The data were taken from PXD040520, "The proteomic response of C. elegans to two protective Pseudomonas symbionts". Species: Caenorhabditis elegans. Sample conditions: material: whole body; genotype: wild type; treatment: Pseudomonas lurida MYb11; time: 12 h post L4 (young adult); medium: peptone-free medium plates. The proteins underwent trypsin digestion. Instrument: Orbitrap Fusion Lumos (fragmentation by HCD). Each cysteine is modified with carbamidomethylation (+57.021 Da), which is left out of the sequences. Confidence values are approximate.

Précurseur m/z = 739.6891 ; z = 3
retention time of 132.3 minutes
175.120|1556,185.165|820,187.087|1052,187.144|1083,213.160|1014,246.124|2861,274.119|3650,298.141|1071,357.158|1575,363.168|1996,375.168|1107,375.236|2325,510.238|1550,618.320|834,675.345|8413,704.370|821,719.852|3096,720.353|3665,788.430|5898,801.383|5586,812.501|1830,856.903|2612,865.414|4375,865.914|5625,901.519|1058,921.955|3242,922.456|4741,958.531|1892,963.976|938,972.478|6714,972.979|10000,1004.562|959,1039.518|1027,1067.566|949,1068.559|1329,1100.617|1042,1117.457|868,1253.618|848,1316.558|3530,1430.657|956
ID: SWTIQYGSGDAAGILGQDTVR, carrying a sodium ion in place of a proton (+21.982 Da) at an undetermined site
ID confidence: strong
Lower-ranked matches: none
Source protein: Aspartic protease 6 (asp-6, O01530); Residues: 126-146; Taxon: Caenorhabditis elegans
Assignments: 972.979 = y(19)²⁺+i; 675.345 = y(6); 972.478 = y(19)²⁺; 788.430 = y(7); 865.914 = y(17)²⁺+i; 801.383 = y(16)²⁺; 922.456 = y(18)²⁺+i; 865.414 = y(17)²⁺; 720.353 = y(15)²⁺+i; 274.119 = b(2); 1316.558 = b(13); 921.955 = y(18)²⁺; 719.852 = y(15)²⁺; 246.124 = a(2); 856.903 = y(17)-NH3²⁺; 375.236 = y(3); 958.531 = y(9); 357.158 = b(3)-H2O; 175.120 = y(1); 375.168 = b(3); 901.519 = y(8); 1100.617 = y(11); 1117.457 = b(10); 618.320 = y(5)